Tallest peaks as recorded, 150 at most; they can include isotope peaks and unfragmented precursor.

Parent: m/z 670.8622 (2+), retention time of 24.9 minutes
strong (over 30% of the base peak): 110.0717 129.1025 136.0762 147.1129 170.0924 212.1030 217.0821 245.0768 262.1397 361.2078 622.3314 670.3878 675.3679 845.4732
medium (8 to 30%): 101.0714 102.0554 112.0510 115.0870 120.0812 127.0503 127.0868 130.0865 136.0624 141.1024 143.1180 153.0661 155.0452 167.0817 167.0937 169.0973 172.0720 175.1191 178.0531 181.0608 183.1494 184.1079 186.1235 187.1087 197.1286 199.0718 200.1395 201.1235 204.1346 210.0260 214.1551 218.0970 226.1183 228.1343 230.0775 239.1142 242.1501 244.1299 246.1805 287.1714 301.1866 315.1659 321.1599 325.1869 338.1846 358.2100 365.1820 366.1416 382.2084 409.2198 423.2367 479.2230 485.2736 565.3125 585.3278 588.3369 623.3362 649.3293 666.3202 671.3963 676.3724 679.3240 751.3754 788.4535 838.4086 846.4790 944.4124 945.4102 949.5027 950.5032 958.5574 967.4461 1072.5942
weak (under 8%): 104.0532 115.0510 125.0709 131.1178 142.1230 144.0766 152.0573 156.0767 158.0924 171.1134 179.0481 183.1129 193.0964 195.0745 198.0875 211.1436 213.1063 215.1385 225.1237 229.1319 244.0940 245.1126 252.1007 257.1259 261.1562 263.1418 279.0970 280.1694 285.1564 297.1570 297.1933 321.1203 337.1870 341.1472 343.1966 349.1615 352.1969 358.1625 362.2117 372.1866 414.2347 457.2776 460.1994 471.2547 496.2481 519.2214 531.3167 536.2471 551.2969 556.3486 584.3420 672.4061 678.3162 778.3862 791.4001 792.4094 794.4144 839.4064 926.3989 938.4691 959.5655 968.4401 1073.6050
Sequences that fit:
- GNPNLGISGGIVDK | almost certain
Error: +0.2 ppm
Share of listed intensity explained: 33%
Bonds covered: 11 of 13
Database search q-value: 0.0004
Protein match: Large ribosomal subunit protein uL24 (rplX, A0A177N3F6)
Protein positions: 47-60
Order not shown by the fragments: G1-N2, G10-I11
Ions assigned: y1 (147.1129), y2 (262.1397), y3 (361.2078), y5 (531.3167), y6 (588.3369), y7 (675.3679), y7^2+ (338.1846), y8 (788.4535), y9 (845.4732), y9^2+ (423.2367), y10 (958.5574), y11 (1072.5942), y12^2+ (585.3278), b2 (172.0720), b5 (496.2481), y1-18 (129.1025), y1-17 (130.0865), y2-18 (244.1299), y2-17 (245.1126), y3-18 (343.1966), y9-18^2+ (414.2347), b2-17 (155.0452), b3-17 (252.1007), b4-17 (366.1416), b5-17 (479.2230), b6-17 (536.2471), b7-17 (649.3293), b9-18 (792.4094), a2 (144.0766), internal-GGI (228.1343), internal-NLG (285.1564), internal-GISG (315.1659), internal-PNL (325.1869), internal-PNLG (382.2084), y2 13C (263.1418), y3 13C (362.2117), y7 13C (676.3724), y9 13C (846.4790), y10 13C (959.5655), y11 13C (1073.6050)

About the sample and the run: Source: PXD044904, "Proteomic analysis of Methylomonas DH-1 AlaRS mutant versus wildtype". Sample from Methylomonas sp. For digestion, trypsin was used. Note that the data were acquired on Q Exactive Plus with HCD fragmentation.